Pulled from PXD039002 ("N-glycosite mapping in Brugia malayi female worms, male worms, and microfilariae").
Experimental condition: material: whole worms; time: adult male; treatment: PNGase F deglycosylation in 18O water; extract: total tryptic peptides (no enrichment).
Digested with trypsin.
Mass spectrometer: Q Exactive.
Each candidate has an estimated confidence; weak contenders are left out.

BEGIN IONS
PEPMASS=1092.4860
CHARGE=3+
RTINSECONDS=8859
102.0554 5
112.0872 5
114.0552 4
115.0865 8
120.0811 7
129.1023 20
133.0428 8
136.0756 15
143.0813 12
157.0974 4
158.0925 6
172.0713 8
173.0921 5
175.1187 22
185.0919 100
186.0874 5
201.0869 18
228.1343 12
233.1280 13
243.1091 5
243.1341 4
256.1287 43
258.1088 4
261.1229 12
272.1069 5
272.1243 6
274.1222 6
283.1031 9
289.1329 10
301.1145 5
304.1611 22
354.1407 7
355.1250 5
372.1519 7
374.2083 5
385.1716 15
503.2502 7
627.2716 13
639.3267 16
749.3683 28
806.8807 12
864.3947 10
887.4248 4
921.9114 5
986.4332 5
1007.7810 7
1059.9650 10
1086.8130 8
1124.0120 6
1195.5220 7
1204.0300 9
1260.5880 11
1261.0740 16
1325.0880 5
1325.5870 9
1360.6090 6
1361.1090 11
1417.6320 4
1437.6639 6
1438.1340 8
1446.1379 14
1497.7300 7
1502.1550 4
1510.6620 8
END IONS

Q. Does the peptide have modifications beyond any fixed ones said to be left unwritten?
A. Yes. Modification(s): acetylation on the N-terminus and carbamidomethylation on C10.

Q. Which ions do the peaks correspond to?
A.
175.12 → y1 +R
304.16 → y2 +E
639.33 → y10^2
1497.73 → y12 +GY
749.37 → y12^2
806.88 → y13^2 +D
864.39 → y14^2 +D
921.91 → y15^2 +D
986.43 → y16^2 +E
1059.97 → y17^2 +F
1124.01 → y18^2 +K
1204.03 → y19^2 +C(cam)
1325.09 → y21^2 +EL
1360.61 → y22^2 +A
1417.63 → y23^2 +N
1446.14 → y24^2 +G
1510.66 → y25^2 +E
114.06 → b1 +(ac)-A
185.09 → b2 +A
256.13 → b3 +A
385.17 → b4 +E
627.27 → b7 +GNA
158.09 → y1-17
887.42 → y7-17
1195.52 → y19-17^2
1502.16 → y25-17^2
157.10 → a2
228.13 → a3
1086.81 → prec-17^3
115.09 → int. AA-28
143.08 → int. AA
172.07 → int. GN
173.09 → int. AE-28
186.09 → int. NA
201.09 → int. AE
233.13 → int. YP-28
243.11 → int. GNA
243.13 → int. EL
258.11 → int. AEG
261.12 → int. YP
272.12 → int. AAE
274.12 → int. LC(cam)
283.10 → int. EGN-18
289.13 → int. C(cam)K
301.11 → int. EGN
372.15 → int. AEGN
374.21 → int. PYL
503.25 → int. PYLE
102.06 → E immonium
112.09 → R-17 immonium
120.08 → F immonium
133.04 → C(cam) immonium
136.08 → Y immonium
1325.59 → y21^2 isotope
1361.11 → y22^2 isotope

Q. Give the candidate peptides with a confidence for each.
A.
1. (ac)-AAAEGNAELC(cam)KFEDDDGYPYLEVSREER, secure, 99%

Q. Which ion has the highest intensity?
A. For m/z 185.0919, the assignment is b2: the first 2 residues (AA), charge 1+.

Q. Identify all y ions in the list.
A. y1, y2, y10, y12, y13, y14, y15, y16, y17, y18, y19, y21, y22, y23, y24 and y25.

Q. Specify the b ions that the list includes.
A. b1, b2, b3, b4 and b7.

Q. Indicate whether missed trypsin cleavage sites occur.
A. Missed after K11 and R25; count 2.